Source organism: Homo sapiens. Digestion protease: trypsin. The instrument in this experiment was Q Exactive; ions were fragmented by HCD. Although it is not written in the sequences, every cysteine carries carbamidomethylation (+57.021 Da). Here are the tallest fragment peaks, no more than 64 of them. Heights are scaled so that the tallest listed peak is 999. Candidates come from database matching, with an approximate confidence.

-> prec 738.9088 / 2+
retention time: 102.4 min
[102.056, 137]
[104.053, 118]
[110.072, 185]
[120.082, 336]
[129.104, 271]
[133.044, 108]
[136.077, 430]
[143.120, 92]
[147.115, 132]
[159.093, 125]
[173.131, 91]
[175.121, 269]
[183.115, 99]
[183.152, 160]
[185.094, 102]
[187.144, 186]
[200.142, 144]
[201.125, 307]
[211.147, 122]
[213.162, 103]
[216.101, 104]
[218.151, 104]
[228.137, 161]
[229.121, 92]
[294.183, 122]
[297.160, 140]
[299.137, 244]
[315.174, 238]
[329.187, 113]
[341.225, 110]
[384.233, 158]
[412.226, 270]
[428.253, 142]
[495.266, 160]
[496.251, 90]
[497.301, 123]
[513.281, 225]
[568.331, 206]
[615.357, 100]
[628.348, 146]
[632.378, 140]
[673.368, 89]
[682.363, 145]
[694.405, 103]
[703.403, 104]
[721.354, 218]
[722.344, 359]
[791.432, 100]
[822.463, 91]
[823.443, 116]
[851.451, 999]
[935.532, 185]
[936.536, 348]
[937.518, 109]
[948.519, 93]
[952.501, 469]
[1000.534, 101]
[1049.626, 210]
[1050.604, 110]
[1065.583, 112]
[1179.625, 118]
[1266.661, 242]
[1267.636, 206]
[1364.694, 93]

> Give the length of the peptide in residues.
13 residues in total.

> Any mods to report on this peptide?
No modifications to list.

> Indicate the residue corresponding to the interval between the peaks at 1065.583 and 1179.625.
The observed gap, 114.042, agrees with the residue mass of asparagine (N), 114.043.

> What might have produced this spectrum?
IPSNLTPADVFFR [99%]

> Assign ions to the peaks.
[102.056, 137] ?
[104.053, 118] ?
[110.072, 185] ?
[120.082, 336] immonium F
[129.104, 271] ?
[133.044, 108] ?
[136.077, 430] ?
[143.120, 92] ?
[147.115, 132] ?
[159.093, 125] ?
[173.131, 91] ?
[175.121, 269] y1
[183.115, 99] ?
[183.152, 160] a2
[185.094, 102] ?
[187.144, 186] ?
[200.142, 144] ?
[201.125, 307] ?
[211.147, 122] b2
[213.162, 103] ?
[216.101, 104] ?
[218.151, 104] ?
[228.137, 161] ?
[229.121, 92] ?
[294.183, 122] ?
[297.160, 140] ?
[299.137, 244] internal-PSN
[315.174, 238] ?
[329.187, 113] internal-NLT
[341.225, 110] ?
[384.233, 158] ?
[412.226, 270] b4
[428.253, 142] ?
[495.266, 160] ?
[496.251, 90] ?
[497.301, 123] ?
[513.281, 225] ?
[568.331, 206] y4
[615.357, 100] ?
[628.348, 146] ?
[632.378, 140] ?
[673.368, 89] ?
[682.363, 145] y12^2
[694.405, 103] ?
[703.403, 104] ?
[721.354, 218] ?
[722.344, 359] ?
[791.432, 100] ?
[822.463, 91] ?
[823.443, 116] ?
[851.451, 999] y7
[935.532, 185] ?
[936.536, 348] ?
[937.518, 109] ?
[948.519, 93] ?
[952.501, 469] y8
[1000.534, 101] ?
[1049.626, 210] ?
[1050.604, 110] ?
[1065.583, 112] y9
[1179.625, 118] y10
[1266.661, 242] y11
[1267.636, 206] ?
[1364.694, 93] ?

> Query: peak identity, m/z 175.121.
That peak, m/z 175.121, is y1: the last residue (R), charge 1+.

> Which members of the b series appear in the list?
b2 and b4.